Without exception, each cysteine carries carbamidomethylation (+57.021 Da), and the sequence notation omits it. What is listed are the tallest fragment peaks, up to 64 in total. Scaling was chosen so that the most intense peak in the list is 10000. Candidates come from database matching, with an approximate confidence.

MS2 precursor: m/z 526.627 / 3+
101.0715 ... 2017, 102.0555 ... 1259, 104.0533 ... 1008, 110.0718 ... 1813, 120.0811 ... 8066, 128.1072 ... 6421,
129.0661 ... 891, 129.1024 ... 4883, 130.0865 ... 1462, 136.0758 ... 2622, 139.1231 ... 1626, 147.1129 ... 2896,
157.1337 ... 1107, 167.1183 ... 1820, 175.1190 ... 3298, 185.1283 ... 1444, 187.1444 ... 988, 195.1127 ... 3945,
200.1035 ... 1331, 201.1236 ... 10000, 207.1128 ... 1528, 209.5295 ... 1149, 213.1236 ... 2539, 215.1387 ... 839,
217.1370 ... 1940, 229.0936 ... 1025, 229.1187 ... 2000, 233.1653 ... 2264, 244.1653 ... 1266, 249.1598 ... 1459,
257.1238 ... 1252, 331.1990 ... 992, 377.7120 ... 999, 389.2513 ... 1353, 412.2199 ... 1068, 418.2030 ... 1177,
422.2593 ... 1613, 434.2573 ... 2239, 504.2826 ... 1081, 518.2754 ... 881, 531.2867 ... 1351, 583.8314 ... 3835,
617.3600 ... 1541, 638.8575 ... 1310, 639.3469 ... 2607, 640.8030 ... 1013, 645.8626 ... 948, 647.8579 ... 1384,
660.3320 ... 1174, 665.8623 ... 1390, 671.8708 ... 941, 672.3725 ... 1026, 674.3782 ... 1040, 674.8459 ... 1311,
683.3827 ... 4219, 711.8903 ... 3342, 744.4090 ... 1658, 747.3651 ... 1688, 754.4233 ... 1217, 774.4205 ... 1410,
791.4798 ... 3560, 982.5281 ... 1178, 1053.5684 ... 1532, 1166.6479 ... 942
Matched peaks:
- y1, 147.1129
- y3, 389.2513
- y4, 504.2826
- y5, 617.3600
- y6, 754.4233
- y6++, 377.7120
- y7++, 434.2573
- y8, 982.5281
- y9, 1053.5684
- y10, 1166.6479
- y10++, 583.8314
- y11++, 647.8579
- y12++, 683.3827
- y13++, 711.8903
- b2, 213.1236
- b4, 412.2199
- y1-H2O, 129.1024
- y1-NH3, 130.0865
- y11-H2O++, 638.8575
- y11-NH3++, 639.3469
- y12-H2O++, 674.3782
- b2-H2O, 195.1127
- a1, 128.1072
- a2, 185.1283
- int. GA, 129.0661
- int. AQ, 200.1035
- int. DL-CO, 201.1236
- int. DL, 229.1187
- int. GAQ, 257.1238
- Imm-Q, 101.0715
- Imm-H, 110.0718
Sequences that fit:
- [+42.0106]-LGAQLADLHLDNKK [99%]
Formula: C69H116N20O22; Intensity explained: 57%; Backbone bonds with an ion: 12 of 13; Protein: Ketosamine-3-kinase (FN3KRP, Q9HA64); Residues: 103-116; Neutral mass: 1576.859 Da; Order not fixed by the main ion series: N12-K13

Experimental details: Sample from Homo sapiens. The sample: material: cultured breast cancer cells. The peptides come from proteins digested with trypsin. Fragmentation was done with HCD.